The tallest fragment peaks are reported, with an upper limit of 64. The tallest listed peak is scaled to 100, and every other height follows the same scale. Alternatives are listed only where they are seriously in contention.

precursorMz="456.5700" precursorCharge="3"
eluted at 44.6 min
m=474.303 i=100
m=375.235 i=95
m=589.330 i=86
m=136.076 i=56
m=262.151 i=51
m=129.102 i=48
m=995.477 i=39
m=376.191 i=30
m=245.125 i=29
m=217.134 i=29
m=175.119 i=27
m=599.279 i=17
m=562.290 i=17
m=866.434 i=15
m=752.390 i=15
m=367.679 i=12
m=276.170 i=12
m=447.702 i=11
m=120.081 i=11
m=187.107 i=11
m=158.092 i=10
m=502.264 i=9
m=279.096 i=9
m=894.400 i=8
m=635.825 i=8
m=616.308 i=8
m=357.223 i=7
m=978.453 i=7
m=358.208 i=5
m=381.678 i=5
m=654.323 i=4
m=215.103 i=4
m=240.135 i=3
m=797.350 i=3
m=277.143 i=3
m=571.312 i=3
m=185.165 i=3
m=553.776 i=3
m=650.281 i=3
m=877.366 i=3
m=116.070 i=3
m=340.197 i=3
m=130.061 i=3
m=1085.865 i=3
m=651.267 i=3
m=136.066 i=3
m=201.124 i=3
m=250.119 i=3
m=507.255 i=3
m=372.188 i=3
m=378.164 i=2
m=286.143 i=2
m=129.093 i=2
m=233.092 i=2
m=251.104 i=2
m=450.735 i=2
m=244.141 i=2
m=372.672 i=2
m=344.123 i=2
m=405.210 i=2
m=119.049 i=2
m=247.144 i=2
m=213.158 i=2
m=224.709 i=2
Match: PFKENYDVLSR (prob. 99%)
Modified residues: none; Chemical formula: C62H94N16O19; Share of listed intensity explained: 83%; Protein: Metallophosphoesterase 1 (MPPE1, Q53F39); Protein's organism: Homo sapiens; Observed mass: 1366.688 Da; Stretches of unproven order: none
Assigned peaks: [(120.081, "imm(F)"), (136.076, "imm(Y)"), (158.092, "y1-NH3"), (175.119, "y1"), (185.165, "int VL-CO"), (187.107, "int DV-CO"), (201.124, "int LS"), (213.158, "int VL"), (215.103, "int DV"), (217.134, "a2"), (244.141, "y2-H2O"), (245.125, "b2"), (251.104, "int YD-CO"), (262.151, "y2"), (276.170, "int FK"), (279.096, "int YD"), (357.223, "y3-H2O"), (358.208, "y3-NH3"), (372.188, "int KEN"), (375.235, "y3"), (378.164, "int YDV"), (381.678, "b6-NH3++"), (405.210, "int FKE"), (447.702, "b7++"), (474.303, "y4"), (502.264, "b4"), (553.776, "b9++"), (562.290, "y9++"), (571.312, "y5-H2O"), (589.330, "y5"), (599.279, "b5-NH3"), (616.308, "b5"), (635.825, "y10++"), (752.390, "y6"), (866.434, "y7"), (877.366, "b7-NH3"), (894.400, "b7"), (978.453, "y8-NH3"), (995.477, "y8")]

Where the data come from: This one is from Homo sapiens. The fragmentation method was HCD.